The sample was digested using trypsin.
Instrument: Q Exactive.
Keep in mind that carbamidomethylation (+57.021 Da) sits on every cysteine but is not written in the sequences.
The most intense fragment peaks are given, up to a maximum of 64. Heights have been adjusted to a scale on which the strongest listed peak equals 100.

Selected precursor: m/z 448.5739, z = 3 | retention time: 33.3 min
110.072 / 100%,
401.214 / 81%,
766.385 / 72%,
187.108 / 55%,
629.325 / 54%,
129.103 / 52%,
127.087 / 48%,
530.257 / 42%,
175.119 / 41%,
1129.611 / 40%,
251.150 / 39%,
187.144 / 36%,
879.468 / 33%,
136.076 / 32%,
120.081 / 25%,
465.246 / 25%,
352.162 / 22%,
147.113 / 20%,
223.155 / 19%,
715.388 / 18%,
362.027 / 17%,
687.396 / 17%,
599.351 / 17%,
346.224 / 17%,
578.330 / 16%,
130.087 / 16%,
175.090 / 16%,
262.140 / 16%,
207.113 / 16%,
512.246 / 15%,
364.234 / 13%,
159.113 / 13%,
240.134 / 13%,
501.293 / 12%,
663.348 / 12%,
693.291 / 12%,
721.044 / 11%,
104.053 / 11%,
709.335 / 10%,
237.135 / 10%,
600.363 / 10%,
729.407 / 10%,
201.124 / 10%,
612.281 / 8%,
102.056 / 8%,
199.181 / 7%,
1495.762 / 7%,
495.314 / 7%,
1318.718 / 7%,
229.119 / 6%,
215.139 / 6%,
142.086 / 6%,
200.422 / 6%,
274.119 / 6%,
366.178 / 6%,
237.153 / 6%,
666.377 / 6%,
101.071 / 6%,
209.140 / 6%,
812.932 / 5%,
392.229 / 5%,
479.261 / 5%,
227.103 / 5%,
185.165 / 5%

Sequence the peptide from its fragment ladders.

Precursor: m/z 448.5739; charge: 3+; neutral mass: 1342.700 Da.

y series, read from the C-terminus, beginning at water plus a proton (19.018):
y1 175.119: +156.101 = R
y3 401.214: +226.095 = tentatively E + P, order unknown
y4 530.257: +129.043 = E
y5 629.325: +99.068 = V
y6 766.385: +137.060 = H
y7 879.468: +113.083 = L/I
y9 1129.611: +250.143 = tentatively H + L/I, order unknown
Subtract the last y ion from the whole peptide (MH+): 214.10 = tentatively D + V, order unknown

b series, reading in from the N-terminus, initial value a proton (1.007):
b ion 352.162: +351.155 = residues not identified by this step
b ion 465.246: +113.084 = L/I
b ion 578.330: +113.084 = L/I
b ion 715.388: +137.058 = H

Across the two ladders, b 352.162 to the complement of y 1129.611: 137.06 = H

From these steps alone: [214.10]HLLHVE[226.095]R. L is written for L/I.

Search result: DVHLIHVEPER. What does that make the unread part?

- DV: calculated 214.095, observed 214.10
- PE: calculated 226.095, observed 226.095
Whole peptide: calculated 1342.699 Da, measured 1342.700.

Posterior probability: 0.99
Peak identities:
175.119,y1+
401.214,y3+
530.257,y4+
629.325,y5+
766.385,y6+
879.468,y7+
1129.611,y9+
352.162,b3+
465.246,b4+
578.330,b5+
715.388,b6+
512.246,y4-H2O+
187.108,a2+
687.396,a6+
201.124,internal VE-CO
209.140,internal VH-CO
223.155,internal HL-CO
227.103,internal EP
229.119,internal VE
237.135,internal VH
251.150,internal HL
364.234,internal HLI
366.178,internal HVE
479.261,internal IHVE
501.293,internal HLIH
102.056,immonium E
110.072,immonium H